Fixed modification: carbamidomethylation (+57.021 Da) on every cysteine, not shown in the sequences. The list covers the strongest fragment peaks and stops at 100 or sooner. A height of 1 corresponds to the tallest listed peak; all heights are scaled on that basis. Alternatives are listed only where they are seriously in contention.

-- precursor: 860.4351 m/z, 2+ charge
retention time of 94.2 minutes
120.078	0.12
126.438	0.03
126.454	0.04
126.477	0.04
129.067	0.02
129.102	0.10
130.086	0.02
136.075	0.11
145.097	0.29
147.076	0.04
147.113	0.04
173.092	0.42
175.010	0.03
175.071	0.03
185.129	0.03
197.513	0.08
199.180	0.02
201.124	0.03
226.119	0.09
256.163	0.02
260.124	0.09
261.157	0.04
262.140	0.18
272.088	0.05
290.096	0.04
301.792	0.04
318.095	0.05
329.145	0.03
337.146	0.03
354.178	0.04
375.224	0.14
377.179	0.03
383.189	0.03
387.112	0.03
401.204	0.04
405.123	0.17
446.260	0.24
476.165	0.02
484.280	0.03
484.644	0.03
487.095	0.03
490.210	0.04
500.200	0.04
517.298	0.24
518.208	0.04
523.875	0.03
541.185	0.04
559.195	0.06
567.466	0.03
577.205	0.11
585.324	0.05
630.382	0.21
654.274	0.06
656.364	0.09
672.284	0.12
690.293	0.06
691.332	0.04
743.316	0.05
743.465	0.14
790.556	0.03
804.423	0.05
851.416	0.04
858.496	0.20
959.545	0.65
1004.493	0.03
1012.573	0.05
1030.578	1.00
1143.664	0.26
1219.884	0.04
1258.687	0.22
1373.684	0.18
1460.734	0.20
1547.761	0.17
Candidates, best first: {"TASSDDLATDILAALDK": "very strong"}
Molecular formula: C72H122N18O30
Calculated mass: 1718.8574 Da
Error: -1.0 ppm
Bonds covered: 14 of 16
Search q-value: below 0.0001
Residues the ladder does not order: T1-A2, S4-D5
Peak annotations: [(147.113, "y(1)"), (262.140, "y(2)"), (375.224, "y(3)"), (446.260, "y(4)"), (517.298, "y(5)"), (630.382, "y(6)"), (743.465, "y(7)"), (858.496, "y(8)"), (959.545, "y(9)"), (1030.578, "y(10)"), (1143.664, "y(11)"), (1258.687, "y(12)"), (173.092, "b(2)"), (260.124, "b(3)"), (577.205, "b(6)"), (690.293, "b(7)"), (129.102, "y(1)-H2O"), (130.086, "y(1)-NH3"), (1012.573, "y(10)-H2O"), (329.145, "b(4)-H2O"), (559.195, "b(6)-H2O"), (672.284, "b(7)-H2O"), (743.316, "b(8)-H2O"), (145.097, "a(2)"), (147.076, "internal SS-CO"), (175.071, "internal SS"), (185.129, "internal LA"), (272.088, "internal SSD-H2O"), (290.096, "internal SSD"), (318.095, "internal SDD"), (401.204, "internal DLAT"), (405.123, "internal SSDD")]

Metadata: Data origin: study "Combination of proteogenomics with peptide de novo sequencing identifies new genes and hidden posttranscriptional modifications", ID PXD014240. The sample derives from Sordaria macrospora. Recorded for this sample: strain: R19027 (wild type); genotype: wild type; genome: PRJNA391581; material: mycelium; time: 7 days; medium: BMM liquid medium; method: trypsin digestion, pH 8. Proteins were cut into peptides with trypsin.